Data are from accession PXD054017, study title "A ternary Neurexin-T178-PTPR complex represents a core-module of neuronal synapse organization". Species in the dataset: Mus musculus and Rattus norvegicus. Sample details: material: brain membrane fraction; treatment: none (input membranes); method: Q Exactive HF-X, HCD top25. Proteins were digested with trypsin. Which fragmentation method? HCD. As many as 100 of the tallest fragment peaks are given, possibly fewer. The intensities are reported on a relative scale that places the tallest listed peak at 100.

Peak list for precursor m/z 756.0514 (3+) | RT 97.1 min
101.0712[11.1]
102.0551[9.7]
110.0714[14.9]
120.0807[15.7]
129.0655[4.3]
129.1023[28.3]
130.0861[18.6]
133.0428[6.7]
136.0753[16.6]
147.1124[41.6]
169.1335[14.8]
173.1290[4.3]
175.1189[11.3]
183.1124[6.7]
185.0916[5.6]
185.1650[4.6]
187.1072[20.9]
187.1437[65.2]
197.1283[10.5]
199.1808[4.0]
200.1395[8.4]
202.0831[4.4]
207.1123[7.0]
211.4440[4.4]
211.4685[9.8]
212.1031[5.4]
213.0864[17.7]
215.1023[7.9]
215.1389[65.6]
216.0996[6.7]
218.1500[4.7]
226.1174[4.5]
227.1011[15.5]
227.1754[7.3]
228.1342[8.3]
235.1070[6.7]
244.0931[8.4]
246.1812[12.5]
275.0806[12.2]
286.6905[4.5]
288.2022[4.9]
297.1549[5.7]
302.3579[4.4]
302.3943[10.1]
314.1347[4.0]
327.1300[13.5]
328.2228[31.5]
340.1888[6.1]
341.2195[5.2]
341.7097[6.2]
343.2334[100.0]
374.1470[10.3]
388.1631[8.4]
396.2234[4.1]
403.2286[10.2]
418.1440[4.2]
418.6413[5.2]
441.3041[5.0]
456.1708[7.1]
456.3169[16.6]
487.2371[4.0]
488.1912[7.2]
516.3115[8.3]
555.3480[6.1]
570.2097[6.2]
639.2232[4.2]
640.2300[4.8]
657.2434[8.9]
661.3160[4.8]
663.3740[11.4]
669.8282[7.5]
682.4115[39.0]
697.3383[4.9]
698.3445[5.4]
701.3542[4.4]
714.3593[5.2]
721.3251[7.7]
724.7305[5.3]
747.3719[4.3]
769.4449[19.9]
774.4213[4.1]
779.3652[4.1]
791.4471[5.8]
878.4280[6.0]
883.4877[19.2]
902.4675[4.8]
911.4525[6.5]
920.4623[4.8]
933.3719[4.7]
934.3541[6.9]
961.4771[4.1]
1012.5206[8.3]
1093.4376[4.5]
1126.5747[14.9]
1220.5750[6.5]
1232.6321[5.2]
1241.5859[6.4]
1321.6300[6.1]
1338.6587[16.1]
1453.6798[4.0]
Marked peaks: 147.1124 [y1+ +K] | 246.1812 [y2+ +V] | 343.2334 [y3+ +P] | 456.3169 [y4+ +I] | 682.4115 [y6+ +PE] | 341.7097 [y6++] | 769.4449 [y7+ +S] | 883.4877 [y8+ +N] | 1012.5206 [y9+ +E] | 1126.5747 [y10+ +N] | 1338.6587 [y12+ +PD] | 669.8282 [y12++] | 215.1389 [b2+ +TL] | 328.2228 [b3+ +I] | 441.3041 [b4+ +L] | 555.3480 [b5+ +N] | 129.1023 [y1-H2O+] | 130.0861 [y1-NH3+] | 1321.6300 [y12-NH3+] | 661.3160 [y12-NH3++] | 197.1283 [b2-H2O+] | 187.1437 [a2+] | 185.0916 [int(SP)] | 199.1808 [int(LI-CO)] | 200.1395 [int(LN-CO)] | 202.0831 [int(NS)] | 212.1031 [int(NP)] | 213.0864 [int(PD)] | 216.0996 [int(NE-CO)] | 227.1011 [int(PE)] | 227.1754 [int(LI)] | 228.1342 [int(LN)] | 244.0931 [int(NE)] | 275.0806 [int(NC(cam))] | 314.1347 [int(SPE)] | 327.1300 [int(NPD)] | 340.1888 [int(PEI)] | 341.2195 [int(ILN)] | 374.1470 [int(NC(cam)V)] | 388.1631 [int(LNC(cam))] | 456.1708 [int(PDNE)] | 487.2371 [int(LNC(cam)V)] | 488.1912 [int(NC(cam)VN)] | 570.2097 [int(PDNEN)] | 657.2434 [int(PDNENS)] | 102.0551 [Imm-E] | 133.0428 [Imm-C(cam)]
Ranked matches:
#1 TLILNC(cam)VNPDNENSPEIPVK (confidence 0.99)
Formula: C97H160N26O34S | Bonds covered: 14 of 19 | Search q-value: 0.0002 | Residues the ladder does not order: T1-L2, C6-N8, P9-D10, P15-E16